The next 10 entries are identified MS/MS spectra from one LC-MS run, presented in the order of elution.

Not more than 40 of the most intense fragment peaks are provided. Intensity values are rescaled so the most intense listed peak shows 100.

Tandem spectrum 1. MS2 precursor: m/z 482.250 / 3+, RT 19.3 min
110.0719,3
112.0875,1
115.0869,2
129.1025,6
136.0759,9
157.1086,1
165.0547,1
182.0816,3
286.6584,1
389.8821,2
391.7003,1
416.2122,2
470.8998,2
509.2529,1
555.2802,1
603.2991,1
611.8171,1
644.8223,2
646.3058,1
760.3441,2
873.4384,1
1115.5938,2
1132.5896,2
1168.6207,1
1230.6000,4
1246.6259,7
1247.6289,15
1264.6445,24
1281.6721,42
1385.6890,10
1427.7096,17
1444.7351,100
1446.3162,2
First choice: RQMRINHRGNY (prob. 90%)
Share of listed intensity explained: 51%; Cleavages seen: 7 of 10; Source protein: Protein phosphatase 1B (PPM1B, O75688); Residues: 397-407
Peaks accounted for: 1444.7351 prec | 136.0759 imm. Y | 1246.6259 b10-NH3 | 110.0719 imm. H | 182.0816 y1 | 1132.5896 b9-NH3 | 416.2122 b3 | 644.8223 y10++ | 760.3441 y6 | 555.2802 b4-NH3 | 646.3058 y5 | 286.6584 b4++ | 873.4384 y7 | 112.0875 imm. R-NH3 | 509.2529 y4

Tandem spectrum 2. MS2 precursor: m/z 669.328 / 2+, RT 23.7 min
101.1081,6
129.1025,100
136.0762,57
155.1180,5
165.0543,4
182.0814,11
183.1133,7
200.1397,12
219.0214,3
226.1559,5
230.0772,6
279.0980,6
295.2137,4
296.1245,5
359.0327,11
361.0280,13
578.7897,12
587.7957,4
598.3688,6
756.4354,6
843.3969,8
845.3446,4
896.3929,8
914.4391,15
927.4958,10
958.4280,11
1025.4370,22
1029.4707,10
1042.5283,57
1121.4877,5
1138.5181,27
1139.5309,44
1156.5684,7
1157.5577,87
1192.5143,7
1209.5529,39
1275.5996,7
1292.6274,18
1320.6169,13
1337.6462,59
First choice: KAIERGTGNDNY (prob. 99%)
Share of listed intensity explained: 51%; Cleavages seen: 9 of 11; Source protein: NEDD8 ultimate buster 1 (NUB1, Q9Y5A7); Residues: 66-77
Peaks accounted for: 1337.6462 prec | 1042.5283 b10 | 136.0762 imm. Y | 1209.5529 y11 | 1138.5181 y10 | 1025.4370 y9 | 200.1397 b2 | 578.7897 b11++ | 182.0814 y1 | 927.4958 b9 | 896.3929 y8 | 1156.5684 b11 | 183.1133 b2-NH3 | 1192.5143 y11-NH3 | 230.0772 internal-ND | 279.0980 y2-NH3 | 101.1081 a1 | 756.4354 b7 | 598.3688 b5 | 1121.4877 y10-NH3 | 296.1245 y2 | 295.2137 b3-H2O

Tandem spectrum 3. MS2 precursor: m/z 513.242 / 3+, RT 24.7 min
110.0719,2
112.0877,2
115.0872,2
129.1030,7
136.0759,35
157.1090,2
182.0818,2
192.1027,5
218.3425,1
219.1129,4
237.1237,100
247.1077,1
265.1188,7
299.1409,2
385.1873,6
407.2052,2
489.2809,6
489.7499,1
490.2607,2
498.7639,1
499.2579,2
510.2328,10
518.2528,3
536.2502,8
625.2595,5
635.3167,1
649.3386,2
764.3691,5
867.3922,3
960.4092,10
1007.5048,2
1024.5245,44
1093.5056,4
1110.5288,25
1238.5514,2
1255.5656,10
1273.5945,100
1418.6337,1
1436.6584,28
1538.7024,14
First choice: TYYSRNKDRDGY (prob. 99%)
Share of listed intensity explained: 69%; Cleavages seen: 7 of 11; Source protein: E3 ubiquitin-protein ligase Topors (TOPORS, Q9NS56); Residues: 705-716
Peaks accounted for: 237.1237 a2 | 1273.5945 y10 | 136.0759 imm. Y | 1436.6584 y11 | 1110.5288 y9 | 510.2328 y4 | 265.1188 b2 | 625.2595 y5 | 1093.5056 y9-NH3 | 867.3922 y7 | 112.0877 imm. R-NH3 | 182.0818 y1 | 407.2052 internal-YSR | 247.1077 b2-H2O

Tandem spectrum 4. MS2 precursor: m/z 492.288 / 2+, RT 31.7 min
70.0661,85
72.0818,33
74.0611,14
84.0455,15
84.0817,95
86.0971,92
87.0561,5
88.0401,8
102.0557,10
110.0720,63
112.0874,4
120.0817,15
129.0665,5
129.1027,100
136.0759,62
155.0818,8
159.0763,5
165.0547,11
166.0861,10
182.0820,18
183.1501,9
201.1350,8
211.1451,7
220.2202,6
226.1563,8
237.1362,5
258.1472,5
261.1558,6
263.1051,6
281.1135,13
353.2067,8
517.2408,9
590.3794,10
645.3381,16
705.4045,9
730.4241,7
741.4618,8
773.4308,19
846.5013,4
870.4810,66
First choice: LPKKHVDF (prob. 99%)
Share of listed intensity explained: 65%; Cleavages seen: 6 of 7; Source protein: Maternal embryonic leucine zipper kinase (MELK, Q14680); Residues: 582-589
Peaks accounted for: 84.0817 imm. K-NH3 | 86.0971 imm. L/I | 70.0661 imm. P | 870.4810 y7 | 110.0720 imm. H | 72.0818 imm. V | 773.4308 y6 | 645.3381 y5 | 120.0817 imm. F | 281.1135 y2 | 166.0861 y1 | 590.3794 internal-PKKHV | 183.1501 a2 | 517.2408 y4 | 705.4045 internal-PKKHVD | 226.1563 internal-PK | 88.0401 imm. D | 211.1451 b2 | 263.1051 y2-H2O | 237.1362 internal-HV

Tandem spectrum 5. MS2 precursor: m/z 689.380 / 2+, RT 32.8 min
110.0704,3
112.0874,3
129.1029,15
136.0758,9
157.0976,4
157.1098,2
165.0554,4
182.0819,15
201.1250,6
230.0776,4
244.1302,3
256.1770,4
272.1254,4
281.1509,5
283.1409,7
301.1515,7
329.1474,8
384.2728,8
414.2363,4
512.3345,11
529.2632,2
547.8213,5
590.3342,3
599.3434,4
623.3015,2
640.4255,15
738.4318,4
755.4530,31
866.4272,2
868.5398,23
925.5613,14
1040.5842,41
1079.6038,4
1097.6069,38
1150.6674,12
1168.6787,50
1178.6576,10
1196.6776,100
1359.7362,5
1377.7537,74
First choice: RVKQKDLGDGVY (prob. 99%)
Share of listed intensity explained: 90%; Cleavages seen: 10 of 11; Source protein: Filamin-A (FLNA, P21333); Residues: 527-538
Peaks accounted for: 1196.6776 b11 | 1377.7537 prec | 1168.6787 a11 | 1040.5842 b9 | 1097.6069 b10 | 755.4530 b6 | 868.5398 b7 | 640.4255 b5 | 129.1029 internal-GV-CO | 182.0819 y1 | 925.5613 b8 | 512.3345 b4 | 1178.6576 b11-H2O | 136.0758 imm. Y | 329.1474 internal-GDGV | 384.2728 b3 | 281.1509 y2 | 230.0776 internal-GDG | 414.2363 internal-KDLG | 272.1254 internal-DGV | 256.1770 b2 | 1079.6038 b10-H2O | 157.0976 internal-GV | 738.4318 b6-NH3 | 244.1302 internal-KD | 590.3342 b11-NH3++ | 112.0874 imm. R-NH3 | 866.4272 y8 | 623.3015 y6

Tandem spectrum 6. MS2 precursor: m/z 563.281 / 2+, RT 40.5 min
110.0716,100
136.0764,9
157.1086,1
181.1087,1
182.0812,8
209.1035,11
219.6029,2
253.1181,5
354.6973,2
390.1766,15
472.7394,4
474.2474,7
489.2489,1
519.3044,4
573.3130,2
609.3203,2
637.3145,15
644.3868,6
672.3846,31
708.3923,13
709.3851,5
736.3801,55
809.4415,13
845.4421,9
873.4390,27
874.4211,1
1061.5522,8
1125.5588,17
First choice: RVAM[+15.9949]YVHAY (prob. 99%)
Share of listed intensity explained: 84%; Cleavages seen: 5 of 8; Source protein: Proteasome subunit alpha type-3 (PSMA3, P25788); Residues: 115-123
Peaks accounted for: 110.0716 imm. H | 736.3801 b6 | 672.3846 b6-CH4SO | 873.4390 b7 | 637.3145 b5 | 390.1766 y3 | 809.4415 b7-CH4SO | 209.1035 internal-HA | 136.0764 imm. Y | 845.4421 a7 | 182.0812 y1 | 474.2474 b4 | 253.1181 y2 | 472.7394 b8++ | 609.3203 a5 | 573.3130 b5-CH4SO | 489.2489 y4 | 181.1087 internal-HA-CO

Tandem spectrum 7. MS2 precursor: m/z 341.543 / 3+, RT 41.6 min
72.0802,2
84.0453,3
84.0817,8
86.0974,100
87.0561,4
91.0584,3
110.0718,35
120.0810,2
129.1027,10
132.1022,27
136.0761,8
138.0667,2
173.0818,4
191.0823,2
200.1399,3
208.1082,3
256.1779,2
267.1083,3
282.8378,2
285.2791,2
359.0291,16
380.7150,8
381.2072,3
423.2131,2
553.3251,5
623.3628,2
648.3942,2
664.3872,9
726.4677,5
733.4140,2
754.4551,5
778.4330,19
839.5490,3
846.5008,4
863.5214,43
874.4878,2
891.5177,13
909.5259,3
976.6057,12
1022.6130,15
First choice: HERLKNLL (prob. 99%)
Share of listed intensity explained: 74%; Cleavages seen: 5 of 7; Source protein: ATPase family AAA domain-containing protein 2 (ATAD2, Q6PL18); Residues: 1330-1337
Peaks accounted for: 86.0974 imm. L/I | 863.5214 a7 | 110.0718 imm. H | 132.1022 y1 | 778.4330 b6 | 1022.6130 prec | 891.5177 b7 | 664.3872 b5 | 380.7150 b6-H2O++ | 84.0817 imm. K-NH3 | 87.0561 imm. N | 381.2072 b6-NH3++ | 84.0453 imm. E-H2O | 267.1083 b2 | 874.4878 b7-NH3 | 423.2131 b3

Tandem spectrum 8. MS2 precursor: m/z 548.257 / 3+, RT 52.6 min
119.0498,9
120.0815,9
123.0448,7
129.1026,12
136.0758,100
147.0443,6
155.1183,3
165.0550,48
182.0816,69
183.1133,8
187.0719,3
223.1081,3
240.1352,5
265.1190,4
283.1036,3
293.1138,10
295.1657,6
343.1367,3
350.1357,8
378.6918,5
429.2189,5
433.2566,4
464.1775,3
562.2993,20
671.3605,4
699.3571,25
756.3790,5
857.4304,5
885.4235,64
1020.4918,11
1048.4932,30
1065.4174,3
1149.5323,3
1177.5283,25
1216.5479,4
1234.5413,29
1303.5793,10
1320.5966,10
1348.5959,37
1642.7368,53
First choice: RYLEHGEYEGNLY (prob. 99%)
Share of listed intensity explained: 72%; Cleavages seen: 10 of 12; Source protein: MAGUK p55 subfamily member 2 (MPP2, Q14168); Residues: 439-451
Peaks accounted for: 136.0758 imm. Y | 182.0816 y1 | 885.4235 b7 | 1348.5959 b11 | 1048.4932 b8 | 1234.5413 b10 | 699.3571 b5 | 1177.5283 b9 | 562.2993 b4 | 1020.4918 a8 | 1320.5966 a11 | 293.1138 internal-EY | 350.1357 internal-GEY | 295.1657 y2 | 756.3790 b6 | 378.6918 b6++ | 857.4304 a7 | 671.3605 a5 | 1216.5479 b10-H2O | 433.2566 b3 | 265.1190 internal-EY-CO | 464.1775 internal-YEGN | 1149.5323 a9 | 187.0719 internal-GE

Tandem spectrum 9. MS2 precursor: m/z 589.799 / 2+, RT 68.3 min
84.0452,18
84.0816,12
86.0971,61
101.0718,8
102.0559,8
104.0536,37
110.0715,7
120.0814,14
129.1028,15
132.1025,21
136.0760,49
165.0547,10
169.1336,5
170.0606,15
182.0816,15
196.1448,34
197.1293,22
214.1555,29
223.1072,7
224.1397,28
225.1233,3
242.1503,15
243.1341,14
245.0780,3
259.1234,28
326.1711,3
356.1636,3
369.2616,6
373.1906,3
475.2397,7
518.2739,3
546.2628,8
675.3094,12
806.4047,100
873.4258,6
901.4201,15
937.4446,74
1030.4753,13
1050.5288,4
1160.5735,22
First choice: QLMPRYEEL (prob. 99%)
Share of listed intensity explained: 68%; Cleavages seen: 4 of 8; Source protein: Integrator complex subunit 1 (INTS1, Q8N201); Residues: 313-321
Peaks accounted for: 806.4047 y6 | 937.4446 y7 | 86.0971 imm. L/I | 136.0760 imm. Y | 104.0536 imm. M | 214.1555 a2 | 224.1397 b2-H2O | 132.1025 y1 | 84.0452 imm. E-H2O | 242.1503 b2 | 901.4201 b7-NH3 | 243.1341 y2-H2O | 1030.4753 b8-NH3 | 675.3094 internal-PRYEE | 102.0559 imm. E | 101.0718 a1 | 1050.5288 y8 | 225.1233 b2-NH3 | 356.1636 b3-NH3 | 373.1906 b3

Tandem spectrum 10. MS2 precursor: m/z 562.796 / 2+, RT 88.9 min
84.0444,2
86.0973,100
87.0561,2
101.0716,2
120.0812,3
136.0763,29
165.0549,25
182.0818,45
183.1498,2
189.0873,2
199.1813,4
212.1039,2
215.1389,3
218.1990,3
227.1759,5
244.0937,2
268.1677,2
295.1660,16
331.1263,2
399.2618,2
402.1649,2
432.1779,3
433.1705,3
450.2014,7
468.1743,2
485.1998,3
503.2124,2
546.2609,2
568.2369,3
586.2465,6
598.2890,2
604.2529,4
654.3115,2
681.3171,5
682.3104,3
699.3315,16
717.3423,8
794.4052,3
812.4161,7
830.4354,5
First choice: TSDQATLLLY (prob. 99%)
Share of listed intensity explained: 79%; Cleavages seen: 7 of 9; Source protein: Dymeclin (DYM, Q7RTS9); Residues: 344-353
Peaks accounted for: 86.0973 imm. L/I | 182.0818 y1 | 136.0763 imm. Y | 295.1660 y2 | 699.3315 b7-H2O | 717.3423 b7 | 812.4161 b8-H2O | 586.2465 b6-H2O | 227.1759 internal-LL | 830.4354 b8 | 199.1813 internal-LL-CO | 604.2529 b6 | 485.1998 b5-H2O | 432.1779 b4 | 215.1389 internal-TL | 503.2124 b5 | 84.0444 imm. Q-NH3 | 189.0873 b2 | 101.0716 imm. Q | 399.2618 internal-ATLL | 402.1649 internal-SDQA | 244.0937 internal-DQ | 331.1263 internal-SDQ

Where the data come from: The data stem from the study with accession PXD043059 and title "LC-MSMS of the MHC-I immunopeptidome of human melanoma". The sample was prepared from Homo sapiens. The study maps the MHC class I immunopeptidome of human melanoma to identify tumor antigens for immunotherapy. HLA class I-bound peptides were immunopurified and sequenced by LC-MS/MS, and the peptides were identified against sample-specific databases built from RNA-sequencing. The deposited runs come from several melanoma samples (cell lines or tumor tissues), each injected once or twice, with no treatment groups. Prep note: protease digestion skipped. Data acquired on orbitrap.